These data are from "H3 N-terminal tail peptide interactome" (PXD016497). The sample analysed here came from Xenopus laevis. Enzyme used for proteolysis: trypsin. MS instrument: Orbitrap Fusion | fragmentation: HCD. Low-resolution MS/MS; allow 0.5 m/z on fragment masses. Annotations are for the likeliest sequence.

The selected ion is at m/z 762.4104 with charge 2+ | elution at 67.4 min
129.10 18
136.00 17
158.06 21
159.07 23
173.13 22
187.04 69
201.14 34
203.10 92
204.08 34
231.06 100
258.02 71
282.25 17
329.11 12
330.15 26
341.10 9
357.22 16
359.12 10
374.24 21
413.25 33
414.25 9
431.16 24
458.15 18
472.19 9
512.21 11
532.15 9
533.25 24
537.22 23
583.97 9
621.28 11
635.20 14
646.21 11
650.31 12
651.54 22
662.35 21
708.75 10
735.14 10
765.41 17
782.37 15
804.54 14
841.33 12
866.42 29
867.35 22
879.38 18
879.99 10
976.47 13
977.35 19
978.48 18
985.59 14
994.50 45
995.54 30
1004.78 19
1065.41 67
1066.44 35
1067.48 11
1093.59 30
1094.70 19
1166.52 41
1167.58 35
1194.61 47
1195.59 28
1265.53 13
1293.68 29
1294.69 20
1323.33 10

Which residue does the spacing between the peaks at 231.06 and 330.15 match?
The separation is 99.09, consistent with valine (V) at residue mass 99.07.

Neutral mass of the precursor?
A neutral mass of 1522.806 Da follows from (m/z − 1.00728) × 2.

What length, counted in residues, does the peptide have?
14 amino acid residues.

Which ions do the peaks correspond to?
b2+ = 231.06, a2+ = 203.10, y2-NH3+ = 187.04, y11+ = 1194.61, y9+ = 994.50, b4-H2O+ = 413.25, y10+ = 1093.59, y9+ M+1 = 995.54, y8+ = 866.42, y12+ = 1293.68, y11+ M+1 = 1195.59, b3+ = 330.15, b4+ = 431.16, y5+ = 537.22, y4+ = 374.24, y12+ M+1 = 1294.69, y10+ M+1 = 1094.70, y1-H2O+ = 129.10, y7+ = 765.41, immonium Y = 136.00, y4-NH3+ = 357.22, y9-H2O+ = 976.47, y6+ = 650.31, b5-H2O+ = 512.21, b4-H2O+ M+1 = 414.25

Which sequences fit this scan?
MVVTVQTDLYGIGK (confidence 99%)

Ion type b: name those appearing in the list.
b2, b3 and b4.

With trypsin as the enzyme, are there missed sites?
It has none.

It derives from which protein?
Zona pellucida sperm-binding protein 3 (zp3.S, Q91728), residues 80 to 93; number of other genes with the same peptide: 1.

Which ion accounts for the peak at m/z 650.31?
That's y6+ at m/z 650.31, in other words the last 6 residues (LYGIGK), charge 1+.